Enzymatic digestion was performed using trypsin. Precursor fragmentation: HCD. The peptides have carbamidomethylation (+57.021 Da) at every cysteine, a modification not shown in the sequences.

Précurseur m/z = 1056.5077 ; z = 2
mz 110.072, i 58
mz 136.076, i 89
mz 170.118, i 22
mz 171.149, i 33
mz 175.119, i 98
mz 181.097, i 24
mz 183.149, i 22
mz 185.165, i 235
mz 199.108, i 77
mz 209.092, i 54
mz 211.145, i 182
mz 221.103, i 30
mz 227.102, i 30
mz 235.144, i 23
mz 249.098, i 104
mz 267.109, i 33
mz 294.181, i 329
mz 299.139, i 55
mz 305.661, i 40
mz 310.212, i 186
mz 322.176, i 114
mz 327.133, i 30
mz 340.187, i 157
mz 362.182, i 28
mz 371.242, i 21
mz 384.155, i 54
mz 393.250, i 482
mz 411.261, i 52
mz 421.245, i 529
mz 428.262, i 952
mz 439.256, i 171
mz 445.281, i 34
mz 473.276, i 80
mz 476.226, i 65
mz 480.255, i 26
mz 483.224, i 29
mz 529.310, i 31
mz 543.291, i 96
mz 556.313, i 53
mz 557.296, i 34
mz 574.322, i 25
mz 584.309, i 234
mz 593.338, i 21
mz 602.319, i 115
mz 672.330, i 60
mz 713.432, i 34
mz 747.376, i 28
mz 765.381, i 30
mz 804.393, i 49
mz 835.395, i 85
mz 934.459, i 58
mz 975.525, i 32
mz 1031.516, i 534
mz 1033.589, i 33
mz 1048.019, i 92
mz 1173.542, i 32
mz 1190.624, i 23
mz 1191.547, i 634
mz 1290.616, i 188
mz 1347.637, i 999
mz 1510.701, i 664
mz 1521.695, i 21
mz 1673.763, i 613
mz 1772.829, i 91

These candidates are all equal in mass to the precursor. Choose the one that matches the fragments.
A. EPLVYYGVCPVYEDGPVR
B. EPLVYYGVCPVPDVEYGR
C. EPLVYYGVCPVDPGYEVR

Best fit: A

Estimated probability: 0.99
Fragment ions: imm(Y) 136.076, y1 175.119, int. PL-CO 183.149, a2 199.108, b2-H2O 209.092, int. PL 211.145, b2 227.102, int. YY-CO 299.139, int. PLV 310.212, b3-H2O 322.176, int. YY 327.133, b3 340.187, y3 371.242, int. YYG 384.155, a4 411.261, b4-H2O 421.245, y4 428.262, b4 439.256, int. PLVY 473.276, int. VYYG 483.224, y5 543.291, a5 574.322, b5-H2O 584.309, b5 602.319, y6 672.330, b6-H2O 747.376, b6 765.381, b7-H2O 804.393, y7 835.395, y8 934.459, y9 1031.516, y10-H2O 1173.542, y10 1191.547, y11 1290.616, y12 1347.637, y13 1510.701, y14 1673.763, y15 1772.829